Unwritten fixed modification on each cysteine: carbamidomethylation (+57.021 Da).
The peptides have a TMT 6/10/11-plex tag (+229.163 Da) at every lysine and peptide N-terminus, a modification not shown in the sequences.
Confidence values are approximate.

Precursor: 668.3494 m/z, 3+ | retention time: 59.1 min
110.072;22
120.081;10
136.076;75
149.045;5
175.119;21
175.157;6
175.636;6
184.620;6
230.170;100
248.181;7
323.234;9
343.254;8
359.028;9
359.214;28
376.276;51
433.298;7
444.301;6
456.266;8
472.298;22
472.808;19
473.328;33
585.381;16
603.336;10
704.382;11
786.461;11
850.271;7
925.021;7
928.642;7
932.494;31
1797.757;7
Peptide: EPFTLDAYYNSPK [almost certain, 99%]
Modifications: only the fixed ones | Theoretical neutral mass: 2002.0453 Da | Precursor mass error: -9.5 ppm | Share of listed intensity explained: 63% | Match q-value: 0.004 | Protein: Heat shock 70 kDa protein 4 (hspa4b, Q7ZUM5) | Neutral mass: 2002.026 Da
What each peak is: imm F (120.081) | imm Y (136.076) | whole tag (230.170) | b1 (359.214) | y1 (376.276) | b2 (456.266) | y2 (473.328) | b3 (603.336) | b4 (704.382) | b6 (932.494)

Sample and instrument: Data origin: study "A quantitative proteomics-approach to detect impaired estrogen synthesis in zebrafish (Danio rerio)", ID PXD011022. The sample was taken from Danio rerio. The sample: material: testis; time: 21 days exposure. Enzymatic digestion was performed using trypsin. Instrument = Q Exactive.